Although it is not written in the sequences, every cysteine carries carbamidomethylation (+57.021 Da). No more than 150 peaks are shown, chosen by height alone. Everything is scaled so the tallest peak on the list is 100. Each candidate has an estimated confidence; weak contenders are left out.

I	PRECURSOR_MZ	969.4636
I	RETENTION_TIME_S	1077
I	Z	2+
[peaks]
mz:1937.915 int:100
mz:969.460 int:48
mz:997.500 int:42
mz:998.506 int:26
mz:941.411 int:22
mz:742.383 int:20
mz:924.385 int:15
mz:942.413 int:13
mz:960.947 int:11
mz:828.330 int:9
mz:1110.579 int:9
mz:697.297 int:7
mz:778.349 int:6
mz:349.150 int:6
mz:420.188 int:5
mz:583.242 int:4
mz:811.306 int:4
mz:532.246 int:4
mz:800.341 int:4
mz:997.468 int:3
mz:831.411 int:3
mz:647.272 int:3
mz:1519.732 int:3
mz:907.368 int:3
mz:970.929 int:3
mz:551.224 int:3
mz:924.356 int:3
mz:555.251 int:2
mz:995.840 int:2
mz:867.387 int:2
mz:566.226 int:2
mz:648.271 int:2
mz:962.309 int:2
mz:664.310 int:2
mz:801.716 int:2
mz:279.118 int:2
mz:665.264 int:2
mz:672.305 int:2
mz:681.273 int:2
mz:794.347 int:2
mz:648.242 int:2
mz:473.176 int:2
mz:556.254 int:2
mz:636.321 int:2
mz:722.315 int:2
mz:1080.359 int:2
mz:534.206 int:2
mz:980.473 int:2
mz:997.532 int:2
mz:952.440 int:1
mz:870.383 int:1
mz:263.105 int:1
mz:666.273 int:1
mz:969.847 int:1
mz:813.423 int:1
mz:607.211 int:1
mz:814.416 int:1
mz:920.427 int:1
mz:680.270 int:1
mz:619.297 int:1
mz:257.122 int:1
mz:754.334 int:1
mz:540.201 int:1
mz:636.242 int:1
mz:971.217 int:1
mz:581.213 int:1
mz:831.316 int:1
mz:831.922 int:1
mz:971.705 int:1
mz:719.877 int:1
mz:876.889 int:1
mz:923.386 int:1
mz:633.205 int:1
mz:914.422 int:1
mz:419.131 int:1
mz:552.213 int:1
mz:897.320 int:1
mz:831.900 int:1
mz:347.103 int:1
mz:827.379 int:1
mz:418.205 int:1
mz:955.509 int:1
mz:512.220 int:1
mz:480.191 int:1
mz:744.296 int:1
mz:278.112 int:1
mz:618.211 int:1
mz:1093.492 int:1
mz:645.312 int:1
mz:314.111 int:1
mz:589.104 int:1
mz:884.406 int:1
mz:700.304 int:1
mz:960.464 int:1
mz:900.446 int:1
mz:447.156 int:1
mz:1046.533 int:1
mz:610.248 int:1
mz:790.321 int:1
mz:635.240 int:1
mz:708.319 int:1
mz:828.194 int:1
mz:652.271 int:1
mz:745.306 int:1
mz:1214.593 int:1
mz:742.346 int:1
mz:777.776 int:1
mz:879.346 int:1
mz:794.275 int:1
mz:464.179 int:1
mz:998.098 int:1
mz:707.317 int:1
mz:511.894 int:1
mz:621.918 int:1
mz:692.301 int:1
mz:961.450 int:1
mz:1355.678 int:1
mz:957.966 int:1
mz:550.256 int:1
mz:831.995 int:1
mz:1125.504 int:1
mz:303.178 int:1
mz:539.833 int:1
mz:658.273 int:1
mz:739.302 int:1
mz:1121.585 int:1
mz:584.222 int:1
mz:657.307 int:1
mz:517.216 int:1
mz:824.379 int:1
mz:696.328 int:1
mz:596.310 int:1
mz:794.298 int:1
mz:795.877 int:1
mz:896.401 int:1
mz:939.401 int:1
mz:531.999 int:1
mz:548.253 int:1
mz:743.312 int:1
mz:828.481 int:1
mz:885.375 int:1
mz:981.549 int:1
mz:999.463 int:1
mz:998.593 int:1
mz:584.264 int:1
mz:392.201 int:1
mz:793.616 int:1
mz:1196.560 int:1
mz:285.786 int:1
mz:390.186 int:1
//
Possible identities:
1. YNAAYNMLPSAPINDQR - almost certain
PTMs: none
Molecular formula: C84H128N24O27S
Error: +1.3 ppm
Intensity explained: 73%
Cleavages seen: 13 of 16
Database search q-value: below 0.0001
From protein: Type II and III secretion system protein (Amuc_1098, B2UR39)
Organism: Akkermansia muciniphila
Precursor neutral mass: 1936.913 Da
Explained peaks:
mz,ion
303.178,y2
418.205,y3
532.246,y4
742.383,y6
813.423,y7
900.446,y8
997.500,y9
1110.579,y10
1355.678,y12
278.112,b2
349.150,b3
420.188,b4
583.242,b5
697.297,b6
828.330,b7
941.411,b8
1125.504,b10
1196.560,b11
980.473,y9-NH3
566.226,b5-NH3
680.270,b6-NH3
811.306,b7-NH3
924.385,b8-NH3
555.251,a5
800.341,a7
960.464,parent-H2O^2
960.947,parent-NH3^2
969.460,parent^2
1937.915,parent
257.122,int. NAA
480.191,int. AYNM
556.254,a5 isotope
942.413,b8 isotope
961.450,parent-NH3^2 isotope
998.506,y9 isotope

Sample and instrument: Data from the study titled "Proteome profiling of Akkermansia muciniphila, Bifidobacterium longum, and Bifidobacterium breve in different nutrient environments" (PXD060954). Taxon: Akkermansia muciniphila ATCC BAA-835. Peptides were generated by digestion with trypsin. Note that the instrument was timsTOF Pro.